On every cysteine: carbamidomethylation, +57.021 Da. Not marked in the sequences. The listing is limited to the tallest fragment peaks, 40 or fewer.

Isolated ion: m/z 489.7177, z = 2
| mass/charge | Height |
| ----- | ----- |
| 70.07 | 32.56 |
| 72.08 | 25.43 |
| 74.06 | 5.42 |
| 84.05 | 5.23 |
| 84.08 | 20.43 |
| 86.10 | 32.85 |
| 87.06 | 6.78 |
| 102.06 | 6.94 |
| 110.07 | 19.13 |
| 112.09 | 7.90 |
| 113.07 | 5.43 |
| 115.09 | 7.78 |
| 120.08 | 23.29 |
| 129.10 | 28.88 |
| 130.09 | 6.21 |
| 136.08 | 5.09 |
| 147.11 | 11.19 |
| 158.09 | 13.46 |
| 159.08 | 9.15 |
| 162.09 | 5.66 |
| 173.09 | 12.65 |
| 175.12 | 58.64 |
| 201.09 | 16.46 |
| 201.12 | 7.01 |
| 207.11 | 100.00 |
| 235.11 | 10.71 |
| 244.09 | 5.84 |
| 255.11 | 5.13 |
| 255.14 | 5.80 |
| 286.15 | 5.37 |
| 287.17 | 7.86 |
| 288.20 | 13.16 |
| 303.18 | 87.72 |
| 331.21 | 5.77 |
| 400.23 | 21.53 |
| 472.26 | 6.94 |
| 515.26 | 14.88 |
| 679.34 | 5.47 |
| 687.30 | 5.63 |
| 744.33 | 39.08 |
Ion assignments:
- a2, 207.11
- y1, 175.12
- y8, 744.33
- imm. P, 70.07
- imm. F, 120.08
- y4, 400.23
- y5, 515.26
- y1-NH3, 158.09
- b2, 235.11
- imm. R-NH3, 112.09
- internal DGA, 244.09
- y2-NH3, 255.14
- y7, 687.30
Candidates:
  SFGGDDGAPR 99%
Monoisotopic mass: 977.4203 Da; Error: +0.6 ppm; Explained intensity: 47%; Bond coverage: 5 of 9; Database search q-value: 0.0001; Protein match: Pseudouridine synthase (rluB, Q1D5Q2); Species: Myxococcus xanthus; Measured neutral mass: 977.421 Da; Residues the ladder does not order: S1-F2, G4-D5, G7-P9

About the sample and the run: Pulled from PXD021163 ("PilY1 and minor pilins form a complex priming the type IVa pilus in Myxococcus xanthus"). The sample was taken from Myxococcus xanthus DK 1622. Experimental condition: strain: DK1622 derivative. Cleaved with trypsin. The instrument used was Q Exactive.